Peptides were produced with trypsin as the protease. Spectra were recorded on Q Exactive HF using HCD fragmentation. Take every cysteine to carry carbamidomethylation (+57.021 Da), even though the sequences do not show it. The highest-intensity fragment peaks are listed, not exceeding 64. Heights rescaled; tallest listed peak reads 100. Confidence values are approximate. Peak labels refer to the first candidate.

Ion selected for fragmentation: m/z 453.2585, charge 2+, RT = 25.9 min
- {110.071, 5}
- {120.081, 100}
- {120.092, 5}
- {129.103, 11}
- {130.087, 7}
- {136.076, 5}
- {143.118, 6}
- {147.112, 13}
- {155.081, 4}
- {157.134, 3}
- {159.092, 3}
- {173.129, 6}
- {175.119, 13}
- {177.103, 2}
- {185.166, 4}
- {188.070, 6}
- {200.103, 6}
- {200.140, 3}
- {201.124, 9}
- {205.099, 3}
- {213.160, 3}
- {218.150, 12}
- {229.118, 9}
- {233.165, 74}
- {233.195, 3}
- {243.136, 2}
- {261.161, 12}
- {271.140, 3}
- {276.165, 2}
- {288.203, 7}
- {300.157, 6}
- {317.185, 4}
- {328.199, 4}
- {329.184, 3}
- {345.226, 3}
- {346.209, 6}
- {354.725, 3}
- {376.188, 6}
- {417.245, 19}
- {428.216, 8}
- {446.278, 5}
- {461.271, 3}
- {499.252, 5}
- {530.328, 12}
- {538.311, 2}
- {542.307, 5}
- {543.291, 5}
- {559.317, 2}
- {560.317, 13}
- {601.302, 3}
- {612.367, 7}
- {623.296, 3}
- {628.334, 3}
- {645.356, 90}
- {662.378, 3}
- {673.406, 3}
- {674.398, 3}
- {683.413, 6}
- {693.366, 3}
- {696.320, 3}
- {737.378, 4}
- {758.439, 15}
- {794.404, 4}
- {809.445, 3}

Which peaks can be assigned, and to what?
{"147.112": "y1 +K", "218.150": "y2 +A", "346.209": "y3 +Q", "417.245": "y4 +A", "530.328": "y5 +I", "645.356": "y6 +D", "758.439": "y7 +I", "261.161": "b2 +FI", "376.188": "b3 +D", "560.317": "b5 +IA", "129.103": "y1-H2O", "130.087": "y1-NH3", "200.140": "y2-H2O", "201.124": "y2-NH3", "328.199": "y3-H2O", "329.184": "y3-NH3", "628.334": "y6-NH3", "233.165": "a2", "200.103": "int. AQ", "229.118": "int. ID", "271.140": "int. AQA", "300.157": "int. DIA", "428.216": "int. DIAQ", "120.081": "imm F"}

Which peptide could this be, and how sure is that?
FIDIAQAK
Posterior probability: 0.99

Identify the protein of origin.
DnaJ homolog subfamily C member 3 (F2P81_021114, A0A6A4S0D6), residues 445 to 452; number of other genes with the same peptide: 1.

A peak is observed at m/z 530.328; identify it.
The signal at m/z 530.328 corresponds to y5, namely the last 5 residues (IAQAK), charge 1+.

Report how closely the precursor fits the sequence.
A theoretical m/z of 453.2582 puts the error at +0.7 ppm.

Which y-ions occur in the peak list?
y1, y2, y3, y4, y5, y6 and y7.